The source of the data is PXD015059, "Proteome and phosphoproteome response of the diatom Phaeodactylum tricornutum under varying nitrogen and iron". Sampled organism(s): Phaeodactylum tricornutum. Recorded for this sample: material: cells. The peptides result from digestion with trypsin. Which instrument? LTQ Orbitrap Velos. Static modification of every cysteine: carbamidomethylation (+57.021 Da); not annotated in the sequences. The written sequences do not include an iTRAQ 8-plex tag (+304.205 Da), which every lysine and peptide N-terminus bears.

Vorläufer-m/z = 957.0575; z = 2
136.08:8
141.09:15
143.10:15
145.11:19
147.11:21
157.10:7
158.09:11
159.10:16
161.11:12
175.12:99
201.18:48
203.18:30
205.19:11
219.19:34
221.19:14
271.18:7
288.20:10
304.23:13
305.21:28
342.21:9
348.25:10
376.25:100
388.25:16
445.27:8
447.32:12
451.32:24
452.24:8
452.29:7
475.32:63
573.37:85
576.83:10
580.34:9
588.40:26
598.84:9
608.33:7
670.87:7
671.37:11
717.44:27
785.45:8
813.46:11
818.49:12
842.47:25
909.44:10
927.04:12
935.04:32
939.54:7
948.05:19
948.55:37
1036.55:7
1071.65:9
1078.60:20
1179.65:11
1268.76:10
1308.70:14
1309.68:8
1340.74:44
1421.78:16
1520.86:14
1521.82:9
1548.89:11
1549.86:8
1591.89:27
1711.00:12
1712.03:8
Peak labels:
  175.12 y1
  288.20 y2
  573.37 y5
  785.45 y7
  842.47 y8
  598.84 y11 2+
  376.25 b1
  475.32 b2
  588.40 b3
  717.44 b4
  818.49 b5
  1071.65 b7
  1340.74 b10
  670.87 b10 2+
  813.46 b13 2+
  158.09 y1-NH3
  271.18 y2-NH3
  342.21 y3-NH3
  671.37 y6-NH3
  1078.60 y10-NH3
  1179.65 y11-NH3
  1308.70 y12-NH3
  1421.78 y13-NH3
  1520.86 y14-NH3
  348.25 a1
  447.32 a2
  948.05 p-H2O 2+
  948.55 p-NH3 2+
Shortlist:
- AVIETPRGPN[+0.9840]TIAIR (prob. 99%)
Modified residues: deamidation on N10
Chemical formula: C77[13C]7H145N24[15N]O25
Monoisotopic mass: 1912.1049 Da
Precursor error: -2.3 ppm
Share of listed intensity explained: 57%
Backbone bonds with an ion: 10 of 14
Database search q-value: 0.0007